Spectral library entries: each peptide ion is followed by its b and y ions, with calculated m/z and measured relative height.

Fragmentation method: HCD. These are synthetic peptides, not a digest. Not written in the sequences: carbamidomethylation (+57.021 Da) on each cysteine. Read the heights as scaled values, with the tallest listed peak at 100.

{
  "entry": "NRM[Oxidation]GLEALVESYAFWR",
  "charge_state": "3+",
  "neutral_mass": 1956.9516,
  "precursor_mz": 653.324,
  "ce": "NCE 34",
  "peaks": [[958.442, 100, "y7"], [788.372, 80, "b7"], [829.399, 77, "y6"], [901.456, 73, "b8"], [579.304, 49, "y4"], [1057.510, 43, "y8"], [742.367, 39, "y5"], [508.267, 33, "y3"], [175.119, 30, "y1"], [717.335, 29, "b6"], [394.690, 28, "b7^2"], [451.232, 18, "b8^2"], [361.198, 17, "y2"], [1000.524, 11, "b9"], [359.171, 10, "b6^2"], [588.292, 10, "b5"], [500.766, 7, "b9^2"], [1170.594, 4, "y9"], [271.151, 3, "b2"], [475.208, 3, "b4"], [294.650, 2, "b5^2"]]
}

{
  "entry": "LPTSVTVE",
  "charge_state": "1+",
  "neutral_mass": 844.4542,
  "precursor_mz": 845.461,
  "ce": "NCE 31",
  "peaks": [[399.224, 100, "b4"], [599.340, 87, "b6"], [211.144, 84, "b2"], [498.292, 84, "b5"], [312.192, 58, "b3"], [732.377, 53, "y7"], [698.408, 34, "b7"], [247.129, 19, "y2"], [348.177, 16, "y3"]]
}

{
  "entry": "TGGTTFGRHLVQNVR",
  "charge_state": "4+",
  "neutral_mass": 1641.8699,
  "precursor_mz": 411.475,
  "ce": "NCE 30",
  "peaks": [[613.349, 100, "y10^2"], [663.873, 82, "y11^2"], [516.289, 67, "y4"], [539.815, 56, "y9^2"], [615.357, 34, "y5"], [159.076, 18, "b2"], [388.230, 18, "y3"], [175.119, 16, "y1"], [442.918, 12, "y11^3"], [514.615, 11, "y14^3"], [458.225, 10, "b9^2"], [714.397, 10, "y12^2"], [728.441, 10, "y6"], [495.608, 9, "y13^3"], [476.600, 8, "y12^3"], [216.098, 7, "b3"], [865.500, 6, "y7"], [274.187, 4, "y2"], [409.235, 4, "y10^3"], [915.443, 3, "b9"], [433.254, 2, "y7^2"], [511.304, 2, "y8^2"], [514.767, 2, "b10^2"], [317.146, 1, "b4"]]
}

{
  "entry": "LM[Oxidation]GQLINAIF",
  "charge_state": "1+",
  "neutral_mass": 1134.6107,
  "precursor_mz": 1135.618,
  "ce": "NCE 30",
  "peaks": [[446.207, 100, "b4"], [559.291, 90, "b5"], [857.455, 48, "b8"], [672.375, 36, "b6"], [261.127, 33, "b2"], [318.148, 11, "b3"], [786.418, 10, "b7"], [970.539, 8, "b9"]]
}

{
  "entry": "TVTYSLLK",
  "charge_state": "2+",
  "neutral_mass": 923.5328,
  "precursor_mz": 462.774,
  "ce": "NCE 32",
  "peaks": [[724.424, 100, "y6"], [201.123, 57, "b2"], [260.197, 35, "y2"], [460.313, 32, "y4"], [147.113, 21, "y1"], [623.376, 19, "y5"], [373.281, 12, "y3"], [465.234, 12, "b4"], [302.171, 4, "b3"], [823.492, 3, "y7"]]
}

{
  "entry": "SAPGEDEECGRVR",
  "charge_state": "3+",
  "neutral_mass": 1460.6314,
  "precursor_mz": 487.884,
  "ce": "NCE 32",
  "peaks": [[603.762, 100, "y10^2"], [652.288, 69, "y11^2"], [453.217, 16, "y7^2"], [575.251, 14, "y9^2"], [510.730, 11, "y8^2"], [159.076, 8, "b2"], [175.119, 4, "y1"], [324.174, 4, "y5^2"], [388.695, 4, "y6^2"], [644.267, 3, "b12^2"], [647.341, 1, "y5"]]
}

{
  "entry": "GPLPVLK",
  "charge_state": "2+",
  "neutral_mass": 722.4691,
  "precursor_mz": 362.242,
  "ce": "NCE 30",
  "peaks": [[155.081, 100, "b2"], [456.318, 95, "y4"], [260.197, 53, "y2"], [569.402, 38, "y5"], [147.113, 27, "y1"], [333.731, 9, "y6^2"], [359.265, 8, "y3"], [268.166, 6, "b3"], [228.663, 3, "y4^2"], [666.455, 2, "y6"]]
}

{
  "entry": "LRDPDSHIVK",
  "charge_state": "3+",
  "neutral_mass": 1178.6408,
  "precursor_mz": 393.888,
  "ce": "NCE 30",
  "peaks": [[385.219, 100, "b3"], [597.299, 87, "b5"], [411.199, 66, "b7^2"], [292.182, 52, "y5^2"], [147.113, 49, "y1"], [684.331, 42, "b6"], [821.390, 31, "b7"], [398.222, 29, "y7^2"], [248.666, 27, "y4^2"], [359.265, 25, "y3"], [246.181, 24, "y2"], [467.741, 12, "b8^2"], [583.356, 12, "y5"], [698.383, 12, "y6"], [270.192, 11, "b2"], [496.324, 9, "y4"], [193.113, 5, "b3^2"], [299.153, 5, "b5^2"], [482.272, 5, "b4"], [517.275, 4, "b9^2"], [455.735, 2, "y8^2"], [934.474, 2, "b8"]]
}

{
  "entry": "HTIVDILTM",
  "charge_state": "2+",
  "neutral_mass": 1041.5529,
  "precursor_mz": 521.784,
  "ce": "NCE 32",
  "peaks": [[679.377, 100, "b6"], [251.106, 89, "y2"], [566.293, 74, "b5"], [150.058, 51, "y1"], [792.461, 31, "b7"], [239.114, 22, "b2"], [451.266, 12, "b4"], [352.198, 11, "b3"], [447.258, 9, "b8^2"], [893.509, 4, "b8"], [340.192, 1, "b6^2"]]
}

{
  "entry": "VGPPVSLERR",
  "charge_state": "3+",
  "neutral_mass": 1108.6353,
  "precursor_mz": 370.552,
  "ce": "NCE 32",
  "peaks": [[428.754, 100, "y7^2"], [505.791, 46, "y9^2"], [175.119, 26, "y1"], [477.280, 20, "y8^2"], [331.220, 10, "y2"], [380.227, 10, "y6^2"], [660.379, 10, "y5"], [856.500, 10, "y7"], [157.097, 8, "b2"], [330.693, 6, "y5^2"], [759.447, 4, "y6"], [166.114, 2, "y2^2"], [460.263, 2, "y3"], [468.269, 2, "b9^2"], [573.347, 2, "y4"], [779.430, 2, "b8"], [351.203, 1, "b4"]]
}

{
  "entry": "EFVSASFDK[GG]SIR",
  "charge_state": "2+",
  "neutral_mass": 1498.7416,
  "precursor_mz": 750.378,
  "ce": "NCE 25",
  "peaks": [[1124.569, 100, "y9"], [966.500, 82, "y7"], [277.118, 56, "b2"], [1037.537, 42, "y8"], [612.323, 38, "y10^2"], [879.468, 35, "y6"], [732.400, 27, "y5"], [562.788, 24, "y9^2"], [1223.638, 21, "y10"], [376.187, 17, "b3"], [617.373, 14, "y4"], [375.235, 10, "y3"], [175.119, 7, "y1"], [463.219, 7, "b4"], [685.857, 6, "y11^2"], [483.754, 5, "y7^2"], [519.272, 5, "y8^2"], [534.256, 5, "b5"], [288.203, 4, "y2"], [621.288, 3, "b6"], [883.383, 2, "b8"], [440.238, 1, "y6^2"], [1212.553, 1, "b10"], [1325.637, 1, "b11"]]
}